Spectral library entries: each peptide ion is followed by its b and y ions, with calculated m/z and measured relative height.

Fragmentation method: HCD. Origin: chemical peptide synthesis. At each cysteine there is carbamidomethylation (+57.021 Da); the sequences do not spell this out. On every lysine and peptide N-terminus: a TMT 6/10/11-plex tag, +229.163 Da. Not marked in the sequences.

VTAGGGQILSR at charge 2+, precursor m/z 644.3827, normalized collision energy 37
175.119(410) "y1" / 262.151(90) "y2" / 308.692(30) "y5 2+" / 329.239(480) "b1" / 337.203(40) "y6 2+" / 375.235(70) "y3"
430.286(240) "b2" / 488.319(40) "y4" / 501.323(170) "b3" / 558.345(140) "b4" / 615.366(190) "b5" / 616.378(80) "y5"
672.388(240) "b6" / 673.399(120) "y6" / 730.421(80) "y7" / 787.442(250) "y8" / 800.446(999) "b7" / 858.479(280) "y9"
913.530(300) "b8" / 959.527(869) "y10" / 1026.615(90) "b9"

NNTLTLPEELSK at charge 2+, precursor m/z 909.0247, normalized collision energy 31
344.213(100) "b1" / 376.276(140) "y1" / 458.256(100) "b2" / 463.308(170) "y2" / 559.304(180) "b3" / 576.392(120) "y3"
672.388(230) "b4" / 705.434(90) "y4" / 773.435(360) "b5" / 834.477(30) "y5" / 886.520(659) "b6" / 931.530(999) "y6"
1044.614(180) "y7" / 1112.615(50) "b8" / 1145.661(230) "y8" / 1241.657(70) "b9" / 1258.746(100) "y9" / 1354.742(50) "b10"
1359.793(60) "y10" / 1441.774(40) "b11" / 1473.836(60) "y11"

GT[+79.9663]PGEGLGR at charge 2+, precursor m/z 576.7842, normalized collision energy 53
175.119(999) "y1" / 232.140(160) "y2" / 287.192(589) "b1" / 402.246(619) "y4" / 468.206(100) "b2" / 531.289(60) "y5"
588.310(130) "y6" / 622.280(40) "b4" / 685.363(410) "y7"

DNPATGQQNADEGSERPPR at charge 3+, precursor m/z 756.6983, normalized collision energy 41
175.119(380) "y1" / 263.166(430) "y4 2+" / 272.172(50) "y2" / 345.197(519) "b1" / 369.224(939) "y3" / 399.714(440) "y7 2+"
459.240(949) "b2" / 464.236(999) "y8 2+" / 525.326(60) "y4" / 556.293(180) "b3" / 614.289(60) "y11 2+" / 627.330(549) "b4"
728.378(360) "b5" / 770.859(60) "y14 2+" / 785.399(320) "b6" / 798.422(40) "y7" / 905.427(280) "y17 2+" / 913.458(230) "b7"
927.464(210) "y8" / 950.435(90) "b16 2+" / 962.449(300) "y18 2+" / 1041.516(70) "b8" / 1042.491(60) "y9" / 1341.623(120) "b11"

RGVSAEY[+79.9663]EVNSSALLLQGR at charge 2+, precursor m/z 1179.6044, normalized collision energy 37
175.119(799) "y1" / 232.140(470) "y2" / 360.199(380) "y3" / 386.271(999) "b1" / 473.283(450) "y4" / 542.361(350) "b3"
586.367(380) "y5" / 629.393(250) "b4" / 650.810(190) "b9 2+" / 699.451(320) "y6" / 700.430(190) "b5" / 707.832(220) "b10 2+"
751.348(170) "b11 2+" / 770.488(210) "y7" / 794.864(200) "b12 2+" / 829.473(320) "b6" / 830.383(430) "b13 2+" / 857.520(290) "y8"
886.924(549) "b14 2+" / 943.467(230) "b15 2+" / 944.552(370) "y9" / 1058.595(170) "y10" / 1157.664(330) "y11" / 1201.545(190) "b8"
1300.614(180) "b9"

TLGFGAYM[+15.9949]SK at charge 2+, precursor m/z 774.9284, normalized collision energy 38
331.218(999) "b1" / 376.276(519) "y1" / 444.302(539) "b2" / 463.308(490) "y2" / 501.323(519) "b3" / 610.343(50) "y3"
648.392(330) "b4" / 705.413(320) "b5" / 773.406(50) "y4" / 776.450(470) "b6" / 844.444(20) "y5" / 901.465(60) "y6"
939.514(220) "b7" / 1048.533(20) "y7" / 1086.549(20) "b8" / 1105.555(60) "y8" / 1173.581(20) "b9" / 1218.639(30) "y9"

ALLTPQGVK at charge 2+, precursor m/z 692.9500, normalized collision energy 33
301.207(360) "b1" / 376.276(350) "y1" / 379.242(50) "y5 2+" / 414.291(470) "b2" / 429.766(20) "y6 2+" / 475.344(40) "y2"
527.375(549) "b3" / 532.366(170) "y3" / 628.423(779) "b4" / 660.424(70) "y4" / 757.477(999) "y5" / 853.534(50) "b6"
858.525(300) "y6" / 910.556(50) "b7" / 971.609(150) "y7" / 1009.624(60) "b8" / 1084.693(90) "y8"

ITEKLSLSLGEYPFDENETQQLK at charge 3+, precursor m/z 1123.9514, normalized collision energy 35
343.254(220) "b1" / 376.276(470) "y1" / 489.360(240) "y2" / 565.863(150) "b6 2+" / 617.418(210) "y3" / 622.405(190) "b7 2+"
665.921(440) "b8 2+" / 722.463(120) "b9 2+" / 745.477(170) "y4" / 750.974(250) "b10 2+" / 789.404(80) "y11 2+" / 815.495(999) "b11 2+"
846.525(240) "y5" / 897.027(549) "b12 2+" / 975.567(100) "y6" / 1043.687(90) "b5" / 1064.026(70) "y16 2+" / 1089.610(110) "y7"
1218.653(170) "y8" / 1333.680(110) "y9" / 1480.748(90) "y10" / 1577.801(240) "y11" / 1629.983(110) "b11"

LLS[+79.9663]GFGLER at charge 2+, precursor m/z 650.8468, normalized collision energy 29
175.119(799) "y1" / 304.162(100) "y2" / 343.254(470) "b1" / 417.246(110) "y3" / 456.338(320) "b2" / 474.267(320) "y4"
621.336(80) "y5" / 678.357(999) "y6" / 827.427(110) "b5" / 845.355(80) "y7" / 997.532(60) "b7" / 1126.575(140) "b8"